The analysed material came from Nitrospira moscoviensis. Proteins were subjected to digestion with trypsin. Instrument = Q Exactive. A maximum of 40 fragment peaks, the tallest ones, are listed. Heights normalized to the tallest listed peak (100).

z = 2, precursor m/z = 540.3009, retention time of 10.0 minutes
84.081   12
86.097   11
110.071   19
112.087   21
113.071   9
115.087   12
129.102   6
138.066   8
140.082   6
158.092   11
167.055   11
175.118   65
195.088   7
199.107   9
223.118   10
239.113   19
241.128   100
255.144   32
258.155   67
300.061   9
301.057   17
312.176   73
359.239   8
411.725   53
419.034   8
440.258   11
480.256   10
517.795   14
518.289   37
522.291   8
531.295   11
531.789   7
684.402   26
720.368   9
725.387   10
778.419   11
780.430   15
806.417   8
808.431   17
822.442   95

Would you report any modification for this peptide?
Nope.

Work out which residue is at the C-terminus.
R = arginine.

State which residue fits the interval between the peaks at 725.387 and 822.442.
Spacing 97.055 -> proline (P), residue mass 97.053.

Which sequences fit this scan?
TRPPSTPAPR
Reliability: 0.99
Lower-ranked matches: n/a

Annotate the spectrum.
241.13 → b2-17
822.44 → y8
258.16 → b2
175.12 → y1
411.73 → y8^2
255.14 → y2-17
112.09 → imm. R-17
808.43 → b8
780.43 → a8
531.30 → p-18^2
158.09 → y1-17
440.26 → y4
725.39 → y7
199.11 → int TP
720.37 → b7-17
531.79 → p-17^2

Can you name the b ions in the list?
b2 and b8.

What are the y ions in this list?
y1, y4, y7 and y8.

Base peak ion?
m/z 241.128 is identified as b2-17, representing the first 2 residues (TR), charge 1+ after loss of ammonia.